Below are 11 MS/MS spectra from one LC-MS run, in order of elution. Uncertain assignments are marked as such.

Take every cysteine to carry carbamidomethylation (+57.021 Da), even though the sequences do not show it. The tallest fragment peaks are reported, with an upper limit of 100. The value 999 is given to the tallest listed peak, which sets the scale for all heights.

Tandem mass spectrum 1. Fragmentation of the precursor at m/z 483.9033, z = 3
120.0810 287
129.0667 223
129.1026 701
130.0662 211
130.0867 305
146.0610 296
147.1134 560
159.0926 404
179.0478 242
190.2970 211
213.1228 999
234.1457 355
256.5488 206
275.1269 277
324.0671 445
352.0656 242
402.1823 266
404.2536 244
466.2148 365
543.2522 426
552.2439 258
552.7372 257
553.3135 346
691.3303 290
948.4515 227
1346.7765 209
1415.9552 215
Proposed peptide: GAVHHWDQN[+0.9840]GLSK
Estimated confidence: 90%
Ion assignments:
129.1026  y1-H2O
147.1134  y1
543.2522  y9++
159.0926  immonium W
466.2148  b8++
234.1457  y2
130.0867  y1-NH3
275.1269  int HH
402.1823  b7++
552.2439  b10++
404.2536  y4
948.4515  y8
129.0667  b2

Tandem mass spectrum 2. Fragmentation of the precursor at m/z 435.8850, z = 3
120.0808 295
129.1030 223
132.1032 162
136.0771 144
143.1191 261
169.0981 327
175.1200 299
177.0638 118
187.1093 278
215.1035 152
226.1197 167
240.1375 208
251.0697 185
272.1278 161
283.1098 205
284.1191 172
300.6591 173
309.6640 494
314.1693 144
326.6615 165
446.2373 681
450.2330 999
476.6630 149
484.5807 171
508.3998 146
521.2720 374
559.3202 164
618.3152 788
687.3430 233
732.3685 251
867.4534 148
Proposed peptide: VDGISTNPASTSR selected as M+1
Estimated confidence: 99%
Ion assignments:
450.2330  y4
618.3152  y6
309.6640  y6++
521.2720  y5
169.0981  int PA
175.1200  y1
187.1093  a2
732.3685  y7
687.3430  b7
300.6591  y6-H2O++
272.1278  b3
215.1035  b2

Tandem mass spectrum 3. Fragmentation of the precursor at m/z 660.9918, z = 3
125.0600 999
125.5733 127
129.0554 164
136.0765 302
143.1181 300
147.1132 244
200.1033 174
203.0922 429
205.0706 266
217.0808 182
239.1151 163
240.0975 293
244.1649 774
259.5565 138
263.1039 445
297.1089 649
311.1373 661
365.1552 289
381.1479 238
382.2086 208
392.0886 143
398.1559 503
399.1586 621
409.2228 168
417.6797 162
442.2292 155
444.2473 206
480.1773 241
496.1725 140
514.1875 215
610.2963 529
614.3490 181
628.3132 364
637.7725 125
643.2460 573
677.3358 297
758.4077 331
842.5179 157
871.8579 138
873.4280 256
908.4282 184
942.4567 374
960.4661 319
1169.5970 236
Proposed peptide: QQAVSNPSGGLS[-18.0106]DGSGLAEPK
Estimated confidence: 30%
Close rivals: QQAVSNPS[-18.0106]GGLSDGSGLAEPK, probability 5%
Ion assignments, taking the likeliest candidate:
244.1649  y2
311.1373  b3-NH3
610.2963  b6-H2O
942.4567  y10
628.3132  b6
758.4077  y8
677.3358  y15++
240.0975  b2-NH3
873.4280  y9
147.1132  y1
1169.5970  y13
444.2473  y4
908.4282  b10-H2O
614.3490  y6
409.2228  b4-H2O
239.1151  b2-H2O

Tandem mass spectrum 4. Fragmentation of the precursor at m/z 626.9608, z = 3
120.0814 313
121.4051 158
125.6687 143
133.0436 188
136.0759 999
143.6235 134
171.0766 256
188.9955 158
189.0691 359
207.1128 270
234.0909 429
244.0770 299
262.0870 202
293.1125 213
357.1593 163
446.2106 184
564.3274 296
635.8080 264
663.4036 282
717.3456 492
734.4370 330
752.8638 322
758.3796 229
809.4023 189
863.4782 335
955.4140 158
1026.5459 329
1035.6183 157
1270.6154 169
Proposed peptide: CTIAYN[+0.9840]EYEAVFNRK
Estimated confidence: 95%
Ion assignments:
136.0759  immonium Y
717.3456  y11++
234.0909  a2
863.4782  y7
734.4370  y6
1026.5459  y8
752.8638  y12++
120.0814  immonium F
244.0770  b2-H2O
564.3274  y4
663.4036  y5
635.8080  y10++
262.0870  b2
809.4023  y13++
133.0436  a1
446.2106  b4
1270.6154  y10
357.1593  b3-H2O

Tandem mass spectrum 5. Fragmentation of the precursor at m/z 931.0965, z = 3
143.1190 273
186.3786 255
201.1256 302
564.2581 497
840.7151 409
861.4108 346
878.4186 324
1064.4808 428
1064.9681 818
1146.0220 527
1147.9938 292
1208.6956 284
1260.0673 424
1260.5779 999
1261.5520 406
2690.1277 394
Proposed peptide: GTIDLYYQDHQENINHWVSQDSK selected as M+1
Estimated confidence: 60%
Ion assignments:
1260.5779  y20++ isotope
1146.0220  y18++
564.2581  y5
1064.4808  b17++
1260.0673  y20++
861.4108  y14++

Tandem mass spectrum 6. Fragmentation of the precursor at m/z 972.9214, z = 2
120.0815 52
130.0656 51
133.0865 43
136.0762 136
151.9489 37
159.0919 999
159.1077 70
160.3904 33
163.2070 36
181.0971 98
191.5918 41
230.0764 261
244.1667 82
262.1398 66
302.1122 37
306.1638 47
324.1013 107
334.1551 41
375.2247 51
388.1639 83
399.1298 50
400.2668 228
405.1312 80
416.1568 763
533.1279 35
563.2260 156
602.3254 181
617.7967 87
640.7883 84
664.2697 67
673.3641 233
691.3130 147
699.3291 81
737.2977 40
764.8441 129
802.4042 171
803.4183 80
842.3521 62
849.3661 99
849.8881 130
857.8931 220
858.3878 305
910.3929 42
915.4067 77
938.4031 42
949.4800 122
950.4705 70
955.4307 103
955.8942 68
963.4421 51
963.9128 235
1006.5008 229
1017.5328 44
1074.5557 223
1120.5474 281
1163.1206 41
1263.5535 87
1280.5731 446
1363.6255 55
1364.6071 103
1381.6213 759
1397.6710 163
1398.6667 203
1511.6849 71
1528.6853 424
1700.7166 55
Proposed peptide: NDWFTCNGFEASDRPK selected as M+1
Estimated confidence: 99%
Ion assignments:
159.0919  immonium W
416.1568  b3
1381.6213  y12
1280.5731  y11
1528.6853  y13
858.3878  y14++ isotope
1120.5474  y10
230.0764  b2
963.9128  prec-NH3++
673.3641  y6
1006.5008  y9
400.2668  y3
857.8931  y14++
602.3254  y5
802.4042  y7
563.2260  b4
691.3130  y12++
764.8441  y13++
949.4800  y8
1364.6071  y12-NH3
849.3661  y14-NH3++
1263.5535  y11-NH3
640.7883  y11++
388.1639  a3
244.1667  y2
915.4067  y15++
1511.6849  y13-NH3
664.2697  b5
1363.6255  y12-H2O
120.0815  immonium F
399.1298  b3-NH3
334.1551  int WF
302.1122  int DW

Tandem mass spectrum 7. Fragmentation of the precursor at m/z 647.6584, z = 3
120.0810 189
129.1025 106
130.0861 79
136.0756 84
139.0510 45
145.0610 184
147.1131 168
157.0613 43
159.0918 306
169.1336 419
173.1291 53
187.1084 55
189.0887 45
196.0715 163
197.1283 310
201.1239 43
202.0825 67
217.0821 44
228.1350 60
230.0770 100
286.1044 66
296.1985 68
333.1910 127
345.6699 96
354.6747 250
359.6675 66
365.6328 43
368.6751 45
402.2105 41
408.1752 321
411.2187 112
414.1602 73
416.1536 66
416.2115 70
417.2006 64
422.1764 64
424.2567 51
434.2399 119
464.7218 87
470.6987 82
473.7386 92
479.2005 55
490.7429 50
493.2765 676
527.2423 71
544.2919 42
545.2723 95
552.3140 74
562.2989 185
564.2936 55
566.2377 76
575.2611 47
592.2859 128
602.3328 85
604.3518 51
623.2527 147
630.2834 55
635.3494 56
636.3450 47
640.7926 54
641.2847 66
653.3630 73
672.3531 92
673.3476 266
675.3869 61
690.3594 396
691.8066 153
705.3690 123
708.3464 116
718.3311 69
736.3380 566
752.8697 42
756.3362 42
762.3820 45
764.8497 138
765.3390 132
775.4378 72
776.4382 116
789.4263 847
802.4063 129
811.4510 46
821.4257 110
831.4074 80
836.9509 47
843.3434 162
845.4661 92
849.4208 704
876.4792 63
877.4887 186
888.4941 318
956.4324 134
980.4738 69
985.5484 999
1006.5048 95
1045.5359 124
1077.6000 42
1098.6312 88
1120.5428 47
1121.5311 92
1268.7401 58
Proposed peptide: GSCSAGH[+15.9949]GILPVVQQTWK
Estimated confidence: 70%
Ion assignments:
985.5484  y8
789.4263  y6
493.2765  y8++
690.3594  y5
888.4941  y7
159.0918  immonium W
562.2989  y4
145.0610  b2
147.1131  y1
843.3434  b9
956.4324  b10
333.1910  y2
434.2399  y3
129.1025  y1-H2O
545.2723  y4-NH3
672.3531  y5-H2O
1098.6312  y9
130.0861  y1-NH3
552.3140  int PVVQQ
653.3630  int PVVQQT
527.2423  b11++
296.1985  int PVV
422.1764  b9++
1268.7401  y11
424.2567  int PVVQ
365.6328  b8++
544.2919  y4-H2O

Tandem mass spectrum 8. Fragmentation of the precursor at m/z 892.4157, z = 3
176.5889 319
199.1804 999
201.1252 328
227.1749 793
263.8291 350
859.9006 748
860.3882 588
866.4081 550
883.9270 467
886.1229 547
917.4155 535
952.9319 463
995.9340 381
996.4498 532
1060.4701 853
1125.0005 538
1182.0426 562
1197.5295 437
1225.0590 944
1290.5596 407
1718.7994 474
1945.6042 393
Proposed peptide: LLSLEESANPSSLHDTDYPTW[+15.9949]QR
Estimated confidence: 35%
Ion assignments:
199.1804  a2
1225.0590  y21++
1060.4701  y18++
227.1749  b2
859.9006  y14++
866.4081  y6
1125.0005  y19++
1718.7994  y14
1197.5295  y9
995.9340  y17++
201.1252  int LS

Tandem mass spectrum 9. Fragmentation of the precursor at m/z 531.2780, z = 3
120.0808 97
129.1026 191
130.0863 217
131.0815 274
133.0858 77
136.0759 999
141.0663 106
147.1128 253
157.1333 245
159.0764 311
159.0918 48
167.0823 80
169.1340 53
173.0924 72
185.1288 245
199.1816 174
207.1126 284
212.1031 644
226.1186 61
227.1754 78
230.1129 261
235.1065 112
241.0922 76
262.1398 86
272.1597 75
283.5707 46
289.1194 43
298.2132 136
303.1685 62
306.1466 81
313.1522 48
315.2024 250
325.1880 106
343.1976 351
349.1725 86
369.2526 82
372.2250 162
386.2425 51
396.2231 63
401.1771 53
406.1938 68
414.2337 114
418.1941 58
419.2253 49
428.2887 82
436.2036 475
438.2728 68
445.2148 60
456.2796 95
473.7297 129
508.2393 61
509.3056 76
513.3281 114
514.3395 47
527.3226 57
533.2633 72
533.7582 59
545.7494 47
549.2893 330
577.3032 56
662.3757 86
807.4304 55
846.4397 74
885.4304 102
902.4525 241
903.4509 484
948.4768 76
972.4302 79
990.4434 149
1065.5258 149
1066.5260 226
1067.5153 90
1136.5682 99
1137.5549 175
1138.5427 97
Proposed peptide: ASALIAYGNS[-18.0106]LISSDK
Estimated confidence: 85%
Ion assignments:
136.0759  immonium Y
212.1031  b3-H2O
436.2036  y4
343.1976  b4
549.2893  y5
159.0764  b2
207.1126  int AY-CO
131.0815  a2
230.1129  b3
147.1128  y1
315.2024  a4
157.1333  int AL-CO
185.1288  int AL
902.4525  y9
130.0863  y1-NH3
129.1026  y1-H2O
199.1816  int LI-CO
1065.5258  y10
298.2132  int ALI
235.1065  int AY
325.1880  b4-H2O
141.0663  b2-H2O
885.4304  y9-NH3
1136.5682  y11
456.2796  b5
349.1725  y3
662.3757  y6
262.1398  y2
428.2887  a5
369.2526  int ALIA
227.1754  int LI
509.3056  b6-H2O
241.0922  int GNS[-18.0106]
272.1597  int SAL
533.2633  y10++
438.2728  b5-H2O
418.1941  y4-H2O
527.3226  b6

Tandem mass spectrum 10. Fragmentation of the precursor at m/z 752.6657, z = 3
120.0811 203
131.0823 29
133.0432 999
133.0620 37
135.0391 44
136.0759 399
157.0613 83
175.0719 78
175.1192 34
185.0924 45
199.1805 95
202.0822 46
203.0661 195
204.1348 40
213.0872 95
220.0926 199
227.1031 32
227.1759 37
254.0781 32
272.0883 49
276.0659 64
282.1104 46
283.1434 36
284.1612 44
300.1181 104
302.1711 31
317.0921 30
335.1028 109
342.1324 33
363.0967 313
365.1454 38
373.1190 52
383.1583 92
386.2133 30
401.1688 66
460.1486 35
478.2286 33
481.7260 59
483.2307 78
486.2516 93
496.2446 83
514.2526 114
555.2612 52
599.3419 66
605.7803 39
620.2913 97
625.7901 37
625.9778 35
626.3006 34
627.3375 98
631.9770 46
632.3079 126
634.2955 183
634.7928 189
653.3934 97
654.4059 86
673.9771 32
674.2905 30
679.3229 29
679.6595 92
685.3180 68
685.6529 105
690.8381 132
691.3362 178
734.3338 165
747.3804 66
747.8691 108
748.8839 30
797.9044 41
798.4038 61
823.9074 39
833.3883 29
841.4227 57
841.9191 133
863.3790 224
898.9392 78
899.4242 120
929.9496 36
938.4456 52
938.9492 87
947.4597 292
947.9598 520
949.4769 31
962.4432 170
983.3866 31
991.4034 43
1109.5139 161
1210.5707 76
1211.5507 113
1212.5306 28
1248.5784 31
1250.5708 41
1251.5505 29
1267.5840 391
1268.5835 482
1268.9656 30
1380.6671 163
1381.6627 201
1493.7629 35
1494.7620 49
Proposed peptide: SDCPDSTLLGTFVENHD[-18.0106]NPR
Estimated confidence: 90%
Ion assignments:
133.0432  immonium C(cam)
947.9598  y17++ isotope
1268.5835  y11 isotope
1267.5840  y11
363.0967  b3
947.4597  y17++
863.3790  y7
120.0811  immonium F
1381.6627  y12 isotope
203.0661  b2
634.7928  y11++ isotope
634.2955  y11++
691.3362  y12++ isotope
962.4432  y8
734.3338  y6
1380.6671  y12
1109.5139  y9
690.8381  y12++
514.2526  int PDSTL
335.1028  a3
685.6529  y18+++ isotope
300.1181  int PDS
627.3375  int PDSTLL
620.2913  y5
938.9492  y17-NH3++
898.9392  y16++
175.0719  a2
483.2307  y4
1210.5707  y10
685.3180  y18+++
747.3804  y13++
401.1688  int PDST
798.4038  y14++ isotope
481.7260  y8++
841.4227  y15++
555.2612  y9++
373.1190  int DCP
938.4456  y17-H2O++
1494.7620  y13 isotope
631.9770  y17+++
282.1104  int PDS-H2O
284.1612  int STL-H2O
797.9044  y14++
605.7803  y10++
460.1486  b4
1493.7629  y13
175.1192  y1
302.1711  int STL
386.2133  y3

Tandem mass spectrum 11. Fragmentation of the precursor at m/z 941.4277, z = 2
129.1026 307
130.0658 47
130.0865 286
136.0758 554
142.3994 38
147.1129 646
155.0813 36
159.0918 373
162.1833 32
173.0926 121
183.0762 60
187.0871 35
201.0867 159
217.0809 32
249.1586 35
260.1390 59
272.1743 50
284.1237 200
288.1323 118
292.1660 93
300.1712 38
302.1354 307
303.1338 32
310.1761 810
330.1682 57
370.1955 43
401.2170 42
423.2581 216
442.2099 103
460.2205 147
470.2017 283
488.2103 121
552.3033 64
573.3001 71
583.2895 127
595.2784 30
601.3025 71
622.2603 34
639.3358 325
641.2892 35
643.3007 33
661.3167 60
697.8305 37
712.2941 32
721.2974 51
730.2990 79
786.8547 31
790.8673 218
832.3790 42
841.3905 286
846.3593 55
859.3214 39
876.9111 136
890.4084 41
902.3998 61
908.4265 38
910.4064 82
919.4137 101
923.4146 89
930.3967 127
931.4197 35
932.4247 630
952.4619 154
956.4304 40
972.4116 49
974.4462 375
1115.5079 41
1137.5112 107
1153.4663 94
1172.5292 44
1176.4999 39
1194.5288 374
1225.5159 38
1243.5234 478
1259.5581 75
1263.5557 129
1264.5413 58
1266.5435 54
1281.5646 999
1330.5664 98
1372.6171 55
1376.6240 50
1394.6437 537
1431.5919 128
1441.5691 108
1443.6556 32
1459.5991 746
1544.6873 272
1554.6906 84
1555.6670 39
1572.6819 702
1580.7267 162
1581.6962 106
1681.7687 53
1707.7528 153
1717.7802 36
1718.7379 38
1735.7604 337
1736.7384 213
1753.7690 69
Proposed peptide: EATWLSGYPTDSELYK + a sodium ion in place of a proton (+21.982 Da) (site open)
Estimated confidence: 90%
Ion assignments:
1281.5646  y11
310.1761  y2
1459.5991  b13
1572.6819  b14
147.1129  y1
932.4247  prec-H2O++
136.0758  immonium Y
1394.6437  y12
1243.5234  b11
974.4462  y8
1194.5288  y10
159.0918  immonium W
1735.7604  b15
639.3358  y5
129.1026  y1-H2O
302.1354  b3
841.3905  y14++
130.0865  y1-NH3
470.2017  b4-H2O
1544.6873  a14
790.8673  y13++
423.2581  y3
284.1237  b3-H2O
1580.7267  y13
201.0867  b2
1707.7528  a15
460.2205  a4
876.9111  y15++
1263.5557  y11-H2O
583.2895  b5-H2O
173.0926  a2
488.2103  b4
288.1323  int TW
1137.5112  y9
1330.5664  b12
292.1660  y2-H2O
1554.6906  b14-H2O
601.3025  b5
573.3001  a5
552.3033  y4
183.0762  b2-H2O
260.1390  int TW-CO
1264.5413  y11-NH3
330.1682  int SEL
1681.7687  y14
1376.6240  y12-H2O
272.1743  int WL-CO
832.3790  y14-H2O++
401.2170  int TWL
890.4084  b8-H2O
956.4304  y8-H2O
908.4265  b8
1225.5159  b11-H2O
300.1712  int WL
697.8305  y12++
641.2892  y11++
217.0809  int SE

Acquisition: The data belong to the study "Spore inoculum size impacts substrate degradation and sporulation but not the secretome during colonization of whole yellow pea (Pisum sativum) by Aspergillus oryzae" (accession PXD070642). Species listed for the study: Lathyrus oleraceus and Aspergillus oryzae RIB40. Aqueous extracts of colonized peas; SDC lysis, TCEP/CAA reduction-alkylation, Lys-C/trypsin digestion, C18 cleanup; nanoLC C18 85 min gradient, Orbitrap Exploris 480 DDA HCD, technical triplicates. Experimental condition: material: aqueous extract of colonized pea; time: 7 days; medium: whole yellow pea (solid-state fermentation). Proteolysis: trypsin. Analysis was carried out on Orbitrap Exploris 480.